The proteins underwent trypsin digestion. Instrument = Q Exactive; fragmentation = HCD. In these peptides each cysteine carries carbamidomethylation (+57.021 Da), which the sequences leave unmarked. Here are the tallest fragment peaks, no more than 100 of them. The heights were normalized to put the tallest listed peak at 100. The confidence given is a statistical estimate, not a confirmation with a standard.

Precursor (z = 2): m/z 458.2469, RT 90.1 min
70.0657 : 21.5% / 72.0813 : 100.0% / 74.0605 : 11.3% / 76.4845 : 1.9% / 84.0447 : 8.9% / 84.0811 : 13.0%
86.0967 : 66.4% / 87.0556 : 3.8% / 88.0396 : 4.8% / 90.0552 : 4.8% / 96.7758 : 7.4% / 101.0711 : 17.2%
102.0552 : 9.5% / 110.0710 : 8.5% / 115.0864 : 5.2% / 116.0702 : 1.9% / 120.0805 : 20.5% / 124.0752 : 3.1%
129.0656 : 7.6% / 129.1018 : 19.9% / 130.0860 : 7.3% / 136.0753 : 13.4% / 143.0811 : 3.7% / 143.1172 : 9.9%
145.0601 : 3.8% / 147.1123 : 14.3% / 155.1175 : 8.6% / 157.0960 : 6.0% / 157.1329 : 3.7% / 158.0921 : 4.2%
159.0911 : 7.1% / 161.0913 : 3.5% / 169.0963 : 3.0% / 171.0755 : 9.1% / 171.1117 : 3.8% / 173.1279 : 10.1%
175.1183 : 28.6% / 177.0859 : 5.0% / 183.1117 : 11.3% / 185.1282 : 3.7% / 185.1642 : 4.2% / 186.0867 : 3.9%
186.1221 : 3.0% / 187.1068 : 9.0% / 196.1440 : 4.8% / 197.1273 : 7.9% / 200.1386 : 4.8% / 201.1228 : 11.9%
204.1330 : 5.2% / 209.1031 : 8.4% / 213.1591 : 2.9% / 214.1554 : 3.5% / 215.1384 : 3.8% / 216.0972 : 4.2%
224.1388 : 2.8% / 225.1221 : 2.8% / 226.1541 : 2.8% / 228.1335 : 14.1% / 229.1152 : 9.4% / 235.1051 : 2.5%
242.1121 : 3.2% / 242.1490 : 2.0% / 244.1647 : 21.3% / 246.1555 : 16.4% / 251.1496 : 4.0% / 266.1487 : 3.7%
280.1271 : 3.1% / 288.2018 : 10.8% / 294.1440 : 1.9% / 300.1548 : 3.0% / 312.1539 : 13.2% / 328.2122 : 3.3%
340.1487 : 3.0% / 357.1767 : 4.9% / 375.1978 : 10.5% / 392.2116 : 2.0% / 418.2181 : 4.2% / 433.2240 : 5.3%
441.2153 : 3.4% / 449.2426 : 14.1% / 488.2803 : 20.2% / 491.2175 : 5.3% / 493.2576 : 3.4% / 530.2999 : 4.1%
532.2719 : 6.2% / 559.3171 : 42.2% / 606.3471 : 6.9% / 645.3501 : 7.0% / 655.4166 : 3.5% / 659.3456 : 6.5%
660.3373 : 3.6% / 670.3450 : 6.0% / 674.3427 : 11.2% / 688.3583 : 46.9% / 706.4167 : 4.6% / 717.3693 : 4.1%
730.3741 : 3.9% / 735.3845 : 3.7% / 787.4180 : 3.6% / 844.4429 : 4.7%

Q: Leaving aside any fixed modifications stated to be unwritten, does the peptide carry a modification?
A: No, nothing to report.

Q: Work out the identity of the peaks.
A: 175.1183 -> y1 +R, 288.2018 -> y2 +I, 488.2803 -> y4 +AE, 559.3171 -> y5 +A, 674.3427 -> y6 +D, 242.1490 -> b2 +QL, 357.1767 -> b3 +D, 158.0921 -> y1-17, 224.1388 -> b2-18, 225.1221 -> b2-17, 340.1487 -> b3-17, 101.0711 -> a1, 214.1554 -> a2, 449.2426 -> precursor-18(2+), 300.1548 -> internal LDA, 84.0447 -> imm(E-18), 86.0967 -> imm(L/I), 88.0396 -> imm(D), 102.0552 -> imm(E)

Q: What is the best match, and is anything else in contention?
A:
- QLDAAEIR: confident, 99%

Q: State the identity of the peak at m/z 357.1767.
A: The ion b3 accounts for m/z 357.1767: the first 3 residues (QLD), charge 1+.

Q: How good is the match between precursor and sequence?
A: The m/z should be 458.2483 in theory, so the error is -3.2 ppm.

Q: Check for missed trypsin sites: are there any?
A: Zero.